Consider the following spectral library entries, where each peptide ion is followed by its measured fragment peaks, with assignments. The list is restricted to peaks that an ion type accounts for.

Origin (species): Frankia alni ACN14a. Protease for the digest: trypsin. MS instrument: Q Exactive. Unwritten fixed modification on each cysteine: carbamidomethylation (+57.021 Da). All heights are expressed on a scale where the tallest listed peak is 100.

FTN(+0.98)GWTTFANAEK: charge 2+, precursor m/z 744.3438
120.0810   100 "imm F"
129.1023   12 "y1-H2O"
147.1128   15 "y1"
159.0917   54 "imm W"
221.1285   94 "a2"
231.1129   15 "b2-H2O"
249.1232   38 "b2"
258.1444   9 "y2-H2O"
276.1557   10 "y2"
347.1927   17 "y3"
359.1342   11 "int(N(+0.98)GW)"
460.1811   10 "int(TN(+0.98)GW)"
461.2365   27 "y4"
532.2723   34 "y5"
670.8067   8 "y12²⁺"
679.3418   34 "y6"
780.3883   55 "y7"
881.4365   76 "y8"
1067.5190   21 "y9"
1124.5392   18 "y10"
1239.5642   51 "y11"
Confidence in the match: 99%